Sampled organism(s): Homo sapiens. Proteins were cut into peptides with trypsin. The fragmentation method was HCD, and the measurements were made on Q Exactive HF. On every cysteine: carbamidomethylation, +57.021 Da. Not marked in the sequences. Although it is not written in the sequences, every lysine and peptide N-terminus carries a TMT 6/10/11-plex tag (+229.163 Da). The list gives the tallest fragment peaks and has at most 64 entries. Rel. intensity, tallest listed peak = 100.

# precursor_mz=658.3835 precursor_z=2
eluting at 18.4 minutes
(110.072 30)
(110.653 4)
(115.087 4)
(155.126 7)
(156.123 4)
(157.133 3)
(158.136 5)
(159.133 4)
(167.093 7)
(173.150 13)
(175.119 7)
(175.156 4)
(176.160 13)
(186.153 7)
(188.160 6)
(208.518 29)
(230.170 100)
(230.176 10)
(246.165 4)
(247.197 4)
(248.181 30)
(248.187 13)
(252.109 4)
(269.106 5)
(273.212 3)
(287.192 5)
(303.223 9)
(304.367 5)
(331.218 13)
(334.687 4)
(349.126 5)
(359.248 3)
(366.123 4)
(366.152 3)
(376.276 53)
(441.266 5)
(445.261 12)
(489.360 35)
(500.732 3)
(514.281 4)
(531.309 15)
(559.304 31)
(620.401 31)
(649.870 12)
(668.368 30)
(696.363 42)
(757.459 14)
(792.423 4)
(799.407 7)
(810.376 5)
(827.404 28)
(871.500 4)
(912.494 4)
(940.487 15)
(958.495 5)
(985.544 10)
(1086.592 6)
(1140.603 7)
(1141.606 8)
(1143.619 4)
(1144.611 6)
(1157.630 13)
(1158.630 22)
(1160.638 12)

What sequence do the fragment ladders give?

The neutral mass is 1314.752 Da for the 2+ precursor at m/z 658.3835.

Start at 19.018 (water plus a proton) and follow the y series from the C-terminus:
y1 376.276: +357.258 = K(+229.16)
y2 489.360: +113.084 = L/I
y3 620.401: +131.041 = M
y4 757.459: +137.058 = H
y5 871.500: +114.041 = N
y6 985.544: +114.044 = N
How far from the last y ion to MH+? 330.22 = T with the terminal +229.16

b series, reading in from the N-terminus, initial value a proton (1.007):
b1 331.218: +330.211 = T with the terminal +229.16
b2 445.261: +114.043 = N
b3 559.304: +114.043 = N
b4 696.363: +137.059 = H
b5 827.404: +131.041 = M
b6 940.487: +113.083 = L/I
Gap from the last b ion to MH+ - H2O: 357.26 = K(+229.16)

The matching peptide is TNNHMLK; 1314.748 Da is its calculated mass. The mass differences alone cannot distinguish L from I.

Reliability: 0.99
Fragment ions:
- tag ion, 230.170
- y1+, 376.276
- b4+, 696.363
- y2+, 489.360
- b3+, 559.304
- y3+, 620.401
- a4+, 668.368
- immonium H, 110.072
- b5+, 827.404
- a3+, 531.309
- b6+, 940.487
- y4+, 757.459
- b1+, 331.218
- precursor-NH3++, 649.870
- b2+, 445.261
- y6+, 985.544
- a1+, 303.223
- a5+, 799.407
- internal-HM, 269.106
- b5-NH3+, 810.376
- internal-NH, 252.109
- y5+, 871.500
- a6+, 912.494
- internal-NNH, 366.152
- y1-NH3+, 359.248